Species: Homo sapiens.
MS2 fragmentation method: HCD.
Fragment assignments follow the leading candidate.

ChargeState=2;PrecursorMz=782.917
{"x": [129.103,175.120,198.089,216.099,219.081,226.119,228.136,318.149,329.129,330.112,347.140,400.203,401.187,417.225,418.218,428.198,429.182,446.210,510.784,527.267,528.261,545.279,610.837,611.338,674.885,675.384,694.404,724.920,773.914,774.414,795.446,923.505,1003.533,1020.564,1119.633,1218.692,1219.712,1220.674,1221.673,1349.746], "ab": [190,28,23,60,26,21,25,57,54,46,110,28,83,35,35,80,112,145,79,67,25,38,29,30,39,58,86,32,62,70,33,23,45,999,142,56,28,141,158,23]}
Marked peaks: {"175.12": "y1 +R", "694.40": "y6", "795.45": "y7 +T", "923.51": "y8 +Q", "1020.56": "y9 +P", "510.78": "y9 2+", "1119.63": "y10 +V", "1218.69": "y11 +V", "1349.75": "y12 +M", "216.10": "b2 +QS", "347.14": "b3 +M", "446.21": "b4 +V", "545.28": "b5 +V", "1003.53": "y9-NH3", "198.09": "b2-H2O", "329.13": "b3-H2O", "330.11": "b3-NH3", "428.20": "b4-H2O", "429.18": "b4-NH3", "527.27": "b5-H2O", "773.91": "precursor-H2O 2+", "774.41": "precursor-NH3 2+", "219.08": "internal SM", "226.12": "internal PQ", "318.15": "internal SMV"}
Interpretation: QSMVVPQTPLHTAR
Confidence: fairly confident
Modified residues: none
Formula: C67H113N21O20S
Monoisotopic mass: 1563.8191 Da
Protein match: MAP kinase-activated protein kinase 3 (MAPKAPK3, Q16644)
Residues: 306-319
Taxon: Homo sapiens
Residues whose order the peaks leave open: Q1-S2, P9-A13